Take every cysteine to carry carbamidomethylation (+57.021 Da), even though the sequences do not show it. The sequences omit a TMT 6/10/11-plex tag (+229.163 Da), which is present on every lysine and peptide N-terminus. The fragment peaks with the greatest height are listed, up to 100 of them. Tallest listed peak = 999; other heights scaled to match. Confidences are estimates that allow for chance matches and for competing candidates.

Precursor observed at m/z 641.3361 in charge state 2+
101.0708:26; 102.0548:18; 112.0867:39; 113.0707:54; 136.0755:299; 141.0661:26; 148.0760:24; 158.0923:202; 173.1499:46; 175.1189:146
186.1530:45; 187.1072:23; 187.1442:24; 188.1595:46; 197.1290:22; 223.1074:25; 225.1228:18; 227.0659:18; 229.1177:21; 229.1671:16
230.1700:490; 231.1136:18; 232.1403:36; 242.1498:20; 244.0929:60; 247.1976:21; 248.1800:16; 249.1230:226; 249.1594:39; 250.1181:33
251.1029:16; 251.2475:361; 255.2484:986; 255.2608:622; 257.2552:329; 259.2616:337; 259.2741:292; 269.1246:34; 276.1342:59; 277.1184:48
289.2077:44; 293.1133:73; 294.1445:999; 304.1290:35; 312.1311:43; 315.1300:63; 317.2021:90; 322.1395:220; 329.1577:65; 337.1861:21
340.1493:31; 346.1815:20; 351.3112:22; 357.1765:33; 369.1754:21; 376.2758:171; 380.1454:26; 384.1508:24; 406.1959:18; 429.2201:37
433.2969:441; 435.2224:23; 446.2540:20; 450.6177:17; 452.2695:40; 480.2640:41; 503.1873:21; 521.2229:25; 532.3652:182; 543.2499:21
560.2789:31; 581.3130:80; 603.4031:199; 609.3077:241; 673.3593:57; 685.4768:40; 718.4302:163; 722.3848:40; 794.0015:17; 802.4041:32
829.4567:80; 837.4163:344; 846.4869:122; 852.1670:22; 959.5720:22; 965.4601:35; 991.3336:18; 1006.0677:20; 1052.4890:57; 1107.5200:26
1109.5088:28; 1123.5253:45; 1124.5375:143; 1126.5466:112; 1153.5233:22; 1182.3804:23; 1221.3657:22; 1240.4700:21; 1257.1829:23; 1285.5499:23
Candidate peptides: {"SYELDVNGR": "99%"}
Theoretical neutral mass: 1280.6564 Da; Mass error: +1.0 ppm; Intensity explained: 24%; Bond coverage: 8 of 8; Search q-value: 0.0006; Protein: Vitellogenin domain-containing protein (MGAL_10B060088, A0A8B6F476); Residues: 1743-1751; Order not fixed by the main ion series: none
Marked peaks: 230.17 is tag ion, 837.42 is b5, 136.08 is Imm-Y, 609.31 is b3, 158.09 is y1-NH3, 175.12 is y1, 317.20 is b1, 581.31 is a3, 329.16 is y3-NH3, 673.36 is y6, 289.21 is a1, 480.26 is b2, 722.38 is b4, 452.27 is a2, 112.09 is Imm-R-NH3, 232.14 is y2, 965.46 is y8, 802.40 is y7, 560.28 is y5, 337.19 is y6++, 543.25 is y5-NH3, 346.18 is y3, 102.05 is Imm-E

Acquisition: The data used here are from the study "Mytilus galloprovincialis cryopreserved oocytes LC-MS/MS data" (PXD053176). The sample derives from Mytilus galloprovincialis. enzyme=trypsin. The instrument was LTQ Orbitrap Elite.